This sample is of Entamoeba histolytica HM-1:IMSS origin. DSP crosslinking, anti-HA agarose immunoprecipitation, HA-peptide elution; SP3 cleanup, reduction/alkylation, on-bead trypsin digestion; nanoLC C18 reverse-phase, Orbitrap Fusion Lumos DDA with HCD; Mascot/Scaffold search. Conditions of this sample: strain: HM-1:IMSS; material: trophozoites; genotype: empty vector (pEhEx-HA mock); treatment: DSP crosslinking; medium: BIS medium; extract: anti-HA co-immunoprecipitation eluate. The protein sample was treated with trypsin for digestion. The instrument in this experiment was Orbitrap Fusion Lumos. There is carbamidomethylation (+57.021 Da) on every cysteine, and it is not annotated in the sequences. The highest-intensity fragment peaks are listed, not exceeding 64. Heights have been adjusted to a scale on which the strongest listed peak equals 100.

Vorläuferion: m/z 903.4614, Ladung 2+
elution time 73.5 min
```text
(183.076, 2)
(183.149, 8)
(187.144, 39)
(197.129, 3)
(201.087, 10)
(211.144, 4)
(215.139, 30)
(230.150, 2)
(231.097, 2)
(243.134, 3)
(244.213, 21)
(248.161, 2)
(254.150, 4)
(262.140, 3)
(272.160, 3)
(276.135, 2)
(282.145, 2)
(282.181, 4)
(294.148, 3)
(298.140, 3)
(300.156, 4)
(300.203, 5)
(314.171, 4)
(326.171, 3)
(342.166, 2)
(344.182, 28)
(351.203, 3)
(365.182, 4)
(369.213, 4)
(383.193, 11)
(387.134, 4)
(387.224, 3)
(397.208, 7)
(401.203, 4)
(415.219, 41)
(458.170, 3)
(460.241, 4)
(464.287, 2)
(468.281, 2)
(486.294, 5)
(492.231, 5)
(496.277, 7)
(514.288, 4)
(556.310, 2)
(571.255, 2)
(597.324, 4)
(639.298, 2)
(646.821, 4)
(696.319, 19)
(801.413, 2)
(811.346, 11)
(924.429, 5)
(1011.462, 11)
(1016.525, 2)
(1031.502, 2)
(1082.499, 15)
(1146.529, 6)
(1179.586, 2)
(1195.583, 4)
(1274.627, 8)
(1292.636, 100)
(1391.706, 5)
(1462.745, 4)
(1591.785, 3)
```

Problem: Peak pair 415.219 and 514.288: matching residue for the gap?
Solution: A gap of 99.069 fits valine (V), residue mass 99.068.

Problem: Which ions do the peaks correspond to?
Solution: 262.14: y2, 492.23: y4, 639.30: y5, 696.32: y6, 811.35: y7, 924.43: y8, 1011.46: y9, 1082.50: y10, 1195.58: y11, 1292.64: y12, 646.82: y12 2+, 1391.71: y13, 1462.75: y14, 1591.79: y15, 215.14: b2, 344.18: b3, 415.22: b4, 514.29: b5, 1274.63: y12-H2O, 197.13: b2-H2O, 326.17: b3-H2O, 397.21: b4-H2O, 496.28: b5-H2O, 187.14: a2, 387.22: a4, 486.29: a5, 183.08: EA-H2O internal, 183.15: PI-CO internal, 201.09: EA internal, 211.14: PI internal, 231.10: TE internal, 243.13: IE internal, 254.15: IAS-H2O internal, 272.16: IAS internal, 282.15: EAV-H2O internal, 282.18: PIA internal, 300.16: EAV internal, 314.17: IEA internal, 369.21: PIAS internal, 597.32: PIASID internal

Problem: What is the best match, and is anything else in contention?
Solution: TIEAVPIASIDGFTEDK [almost certain, 99%]

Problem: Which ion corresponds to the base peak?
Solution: The peak at m/z 1292.636 comes from y12, that is, the last 12 residues (PIASIDGFTEDK), charge 1+.

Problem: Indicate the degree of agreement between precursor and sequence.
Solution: Using the theoretical m/z of 903.4620, one obtains an error of -0.7 ppm.

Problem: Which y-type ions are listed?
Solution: y2, y4, y5, y6, y7, y8, y9, y10, y11, y12, y13, y14 and y15.

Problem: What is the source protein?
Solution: T-complex protein 1 subunit delta (EHI_114120, C4M419), residues 333 to 349 (other genes whose proteins hold it: 1).